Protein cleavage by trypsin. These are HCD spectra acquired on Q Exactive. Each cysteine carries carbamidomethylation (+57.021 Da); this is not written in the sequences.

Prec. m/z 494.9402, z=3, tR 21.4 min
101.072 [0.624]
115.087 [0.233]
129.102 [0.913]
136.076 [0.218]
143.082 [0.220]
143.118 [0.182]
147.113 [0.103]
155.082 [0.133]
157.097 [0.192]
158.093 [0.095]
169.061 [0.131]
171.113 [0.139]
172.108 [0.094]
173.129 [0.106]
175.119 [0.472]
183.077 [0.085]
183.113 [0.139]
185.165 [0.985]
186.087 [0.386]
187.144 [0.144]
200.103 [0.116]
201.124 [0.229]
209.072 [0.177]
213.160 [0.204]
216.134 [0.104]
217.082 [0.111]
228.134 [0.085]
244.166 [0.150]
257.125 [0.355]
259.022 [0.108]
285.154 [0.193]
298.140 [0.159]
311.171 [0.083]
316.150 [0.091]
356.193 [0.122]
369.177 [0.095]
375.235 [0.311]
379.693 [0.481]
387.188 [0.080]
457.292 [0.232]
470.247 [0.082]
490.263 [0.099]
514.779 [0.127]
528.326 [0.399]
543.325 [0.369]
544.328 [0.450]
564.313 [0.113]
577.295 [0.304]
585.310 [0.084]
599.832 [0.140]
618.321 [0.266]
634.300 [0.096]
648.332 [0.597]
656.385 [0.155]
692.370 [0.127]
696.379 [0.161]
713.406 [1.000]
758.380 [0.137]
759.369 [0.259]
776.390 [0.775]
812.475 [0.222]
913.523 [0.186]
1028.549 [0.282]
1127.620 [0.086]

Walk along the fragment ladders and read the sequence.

The neutral mass is 1481.799 Da for the 3+ precursor at m/z 494.9402.

Reading from the C-terminal end, the y series starts at water plus a proton (19.018):
y1 147.113: +128.095 = K
y2 244.166: +97.053 = P
y4 457.292: +213.126 = a gap, perhaps G + R, or N + V
y5 528.326: +71.034 = A
y6 656.385: +128.059 = Q
y7 713.406: +57.021 = G
y8 812.475: +99.069 = V
y9 913.523: +101.048 = T
y10 1028.549: +115.026 = D
y11 1127.620: +99.071 = V
What is left from the last y ion to MH+: 355.19 = a gap (residues unknown)

b-ion ladder, read starting at the N-terminus, from a single proton (1.007):
b ion 157.097: +156.090 = a gap, perhaps R, or G + V
b ion 285.154: +128.057 = Q
b ion 356.193: +71.039 = A

Putting the steps together: (156.090 Da)QAVDTVGQA(213.126 Da)PK. This is not a full sequence.

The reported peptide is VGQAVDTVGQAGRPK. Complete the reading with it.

Gap 156.090 -> VG (156.090)
Gap 213.126 -> GR (213.123)
Calculated mass 1481.795 Da; observed 1481.799 Da.

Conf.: 0.99
Annotated peaks: Q immonium 101.072; a(2) 129.102; y(1) 147.113; b(2) 157.097; y(2) 244.166; int GQA 257.125; b(3) 285.154; int VDT-H2O 298.140; int VDT 316.150; b(4) 356.193; int AVDT 387.188; y(4) 457.292; y(10)^2+ 514.779; y(5) 528.326; y(11)^2+ 564.313; y(12)^2+ 599.832; y(6) 656.385; y(14)^2+ 692.370; y(7)-NH3 696.379; y(7) 713.406; y(8) 812.475; y(9) 913.523; y(10) 1028.549; y(11) 1127.620